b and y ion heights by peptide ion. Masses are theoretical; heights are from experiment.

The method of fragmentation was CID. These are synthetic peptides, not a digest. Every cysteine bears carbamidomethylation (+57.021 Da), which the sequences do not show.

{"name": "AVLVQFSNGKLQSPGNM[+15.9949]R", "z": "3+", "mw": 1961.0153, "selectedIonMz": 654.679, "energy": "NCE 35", "ms2": [[790.386, 1000, "y14²⁺"], [643.367, 960, "b12²⁺"], [726.357, 700, "y13²⁺"], [590.271, 680, "y5"], [839.920, 560, "y15²⁺"], [896.462, 530, "y16²⁺"], [677.304, 430, "y6"], [383.265, 310, "b4"], [686.883, 280, "b13²⁺"], [284.197, 270, "b3"], [295.639, 250, "y5²⁺"], [552.285, 140, "y10²⁺"], [339.155, 130, "y6²⁺"], [511.324, 130, "b5"], [805.362, 130, "y7"], [1044.584, 90, "b10"], [403.185, 80, "y7²⁺"], [523.774, 80, "y9²⁺"], [745.424, 80, "b7"], [859.467, 80, "b8"], [493.219, 70, "y4"], [609.306, 70, "y11²⁺"], [918.446, 70, "y8"], [579.338, 60, "b11²⁺"], [459.727, 50, "y8²⁺"], [522.795, 50, "b10²⁺"], [1285.726, 50, "b12"], [894.459, 40, "b17²⁺"], [916.489, 40, "b9"], [1157.668, 40, "b11"], [1372.758, 40, "b13"], [247.113, 20, "y4²⁺"], [322.154, 20, "y2"], [735.409, 20, "b14²⁺"], [436.197, 10, "y3"]]}

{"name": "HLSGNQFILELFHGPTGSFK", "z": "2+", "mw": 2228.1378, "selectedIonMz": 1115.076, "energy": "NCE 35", "ms2": [[990.005, 1000, "y18²⁺"], [693.357, 600, "y7"], [1332.695, 540, "y12"], [1536.796, 460, "b13"], [1090.568, 420, "y10"], [977.484, 380, "y9"], [830.416, 370, "y8"], [1399.737, 350, "b12"], [1219.611, 330, "y11"], [1046.547, 320, "y19²⁺"], [897.458, 290, "b8"], [1252.668, 280, "b11"], [1593.817, 280, "b14"], [1139.584, 260, "b10"], [1445.779, 240, "y13"], [1010.542, 220, "b9"], [1592.847, 210, "y14"], [1979.002, 210, "y18"], [1042.023, 160, "b19²⁺"], [636.335, 130, "y6"], [784.374, 130, "b7"], [968.489, 110, "b18²⁺"], [1891.970, 110, "y17"], [637.305, 100, "b6"], [946.489, 100, "y17²⁺"], [1720.906, 60, "y15"], [509.247, 50, "b5"], [438.235, 30, "y4"], [768.902, 30, "b13²⁺"], [797.412, 30, "b14²⁺"], [917.978, 30, "y16²⁺"], [924.973, 30, "b17²⁺"], [1791.918, 30, "b16"], [1834.949, 30, "y16"], [381.213, 20, "y3"], [539.282, 20, "y5"], [860.956, 20, "y15²⁺"], [896.462, 20, "b16²⁺"], [1848.939, 20, "b17"], [666.851, 10, "y12²⁺"], [723.393, 10, "y13²⁺"]]}

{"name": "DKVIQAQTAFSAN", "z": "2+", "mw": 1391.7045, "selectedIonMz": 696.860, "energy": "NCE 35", "ms2": [[630.833, 1000, "b12²⁺"], [1102.589, 1000, "b10"], [610.283, 740, "y6"], [783.436, 730, "b7"], [937.437, 680, "y9"], [955.521, 660, "b9"], [809.379, 620, "y8"], [584.340, 500, "b5"], [456.282, 430, "b4"], [655.377, 420, "b6"], [438.198, 380, "y4"], [738.342, 380, "y7"], [884.484, 300, "b8"], [1189.621, 270, "b11"], [1260.658, 230, "b12"], [291.130, 220, "y3"], [509.235, 150, "y5"], [1050.521, 140, "y10"], [343.198, 90, "b3"], [1149.590, 70, "y11"], [639.346, 60, "y12²⁺"], [244.129, 50, "b2"], [478.264, 50, "b9²⁺"], [204.098, 40, "y2"], [595.314, 40, "b11²⁺"], [551.798, 20, "b10²⁺"]]}

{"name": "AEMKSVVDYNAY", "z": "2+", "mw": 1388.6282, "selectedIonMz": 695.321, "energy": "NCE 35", "ms2": [[604.784, 1000, "b11²⁺"], [745.391, 460, "b7"], [569.266, 200, "b10²⁺"], [1023.482, 200, "b9"], [646.323, 170, "b6"], [860.418, 150, "b8"], [645.251, 140, "y5"], [1137.525, 120, "b10"], [1208.562, 100, "b11"], [744.320, 90, "y6"], [530.225, 70, "y4"], [367.161, 60, "y3"], [253.118, 40, "y2"], [930.420, 40, "y8"], [460.222, 30, "b4"], [547.254, 30, "b5"], [332.127, 20, "b3"], [512.244, 20, "b9²⁺"], [1058.515, 20, "y9"], [1189.556, 20, "y10"], [659.803, 10, "y11²⁺"], [843.388, 10, "y7"]]}